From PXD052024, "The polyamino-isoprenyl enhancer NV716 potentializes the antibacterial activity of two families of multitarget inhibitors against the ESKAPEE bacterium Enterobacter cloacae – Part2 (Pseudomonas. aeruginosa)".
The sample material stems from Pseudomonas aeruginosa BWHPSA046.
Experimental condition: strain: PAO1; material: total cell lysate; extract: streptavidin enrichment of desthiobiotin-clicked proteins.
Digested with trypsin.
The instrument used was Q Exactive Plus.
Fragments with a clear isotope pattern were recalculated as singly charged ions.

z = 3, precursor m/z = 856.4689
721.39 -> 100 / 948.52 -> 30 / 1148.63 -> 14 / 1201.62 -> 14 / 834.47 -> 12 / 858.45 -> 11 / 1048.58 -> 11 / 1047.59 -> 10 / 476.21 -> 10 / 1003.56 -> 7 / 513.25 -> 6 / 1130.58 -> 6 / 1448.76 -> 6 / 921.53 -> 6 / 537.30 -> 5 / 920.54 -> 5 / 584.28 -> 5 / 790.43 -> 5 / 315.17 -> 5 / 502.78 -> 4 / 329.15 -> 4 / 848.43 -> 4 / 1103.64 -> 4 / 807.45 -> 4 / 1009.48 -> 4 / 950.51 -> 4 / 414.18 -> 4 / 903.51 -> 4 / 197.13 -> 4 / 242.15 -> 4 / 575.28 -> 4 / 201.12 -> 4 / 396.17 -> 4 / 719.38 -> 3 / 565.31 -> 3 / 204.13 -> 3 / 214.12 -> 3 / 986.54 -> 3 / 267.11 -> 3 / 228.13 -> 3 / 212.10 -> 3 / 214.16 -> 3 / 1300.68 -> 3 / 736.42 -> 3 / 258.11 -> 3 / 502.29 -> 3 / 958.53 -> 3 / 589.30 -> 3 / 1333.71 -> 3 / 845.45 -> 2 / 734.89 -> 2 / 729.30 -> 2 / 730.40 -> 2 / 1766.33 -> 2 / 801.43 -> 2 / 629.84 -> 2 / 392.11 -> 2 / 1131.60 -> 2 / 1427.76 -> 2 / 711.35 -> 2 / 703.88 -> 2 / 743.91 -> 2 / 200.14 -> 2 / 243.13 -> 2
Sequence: QLVSHK[Carbamyl]AITVNGQTVNIPSYQVK
Match probability: 90%
Formula: C113H187N33O35
Explained intensity: 62%
Cleavages seen: 12 of 22
Protein match: Small ribosomal subunit protein uS4 (rpsD, O52759)
Position in protein: 116-138
Precursor neutral mass: 2566.385 Da
What each peak is: y4 537.30, y6 721.39, y7 834.47, y8 948.52, y9 1047.59, y10 1148.63, y12 1333.71, b2 242.15, b5 565.31, b6 736.42, b7 807.45, b8 920.54, y10-NH3 1131.60, y11-H2O++ 629.84, b6-NH3 719.38, b7-NH3 790.43, b8-NH3 903.51, b9-H2O++ 502.29, b9-NH3++ 502.78, a2 214.16, internal-NI-CO 200.14, internal-TV 201.12, internal-VN 214.12, internal-NI 228.13, internal-TVN 315.17, internal-PSYQ 476.21, internal-PSYQV 575.28